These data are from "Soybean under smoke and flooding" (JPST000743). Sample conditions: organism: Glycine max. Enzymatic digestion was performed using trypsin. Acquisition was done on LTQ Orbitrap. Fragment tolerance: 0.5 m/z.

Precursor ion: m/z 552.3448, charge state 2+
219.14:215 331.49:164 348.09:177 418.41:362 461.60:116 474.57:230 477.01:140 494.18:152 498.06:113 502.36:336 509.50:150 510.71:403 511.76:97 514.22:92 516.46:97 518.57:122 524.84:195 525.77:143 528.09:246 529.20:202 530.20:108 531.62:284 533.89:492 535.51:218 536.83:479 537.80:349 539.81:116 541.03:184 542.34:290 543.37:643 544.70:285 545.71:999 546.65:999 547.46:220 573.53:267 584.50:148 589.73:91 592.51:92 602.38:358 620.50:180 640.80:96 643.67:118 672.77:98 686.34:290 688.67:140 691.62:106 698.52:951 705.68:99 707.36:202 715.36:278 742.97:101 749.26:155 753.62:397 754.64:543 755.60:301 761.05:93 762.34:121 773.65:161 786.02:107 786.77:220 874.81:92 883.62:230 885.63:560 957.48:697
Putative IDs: {"FAVALALSALK": "99%"}
Mods: none
Backbone bonds with an ion: 7 of 10
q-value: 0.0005
Observed mass: 1102.675 Da
Residues whose order the peaks leave open: F1-A2, V3-A4, A9-L10
Marked peaks: b2 = 219.14 | y4 = 418.41 | b5 = 502.36 | precursor-H2O^2+ = 543.37 | b6 = 573.53 | y6 = 602.38 | b7 = 686.34 | y7 = 715.36 | b8 = 773.65 | y9 = 885.63 | b10 = 957.48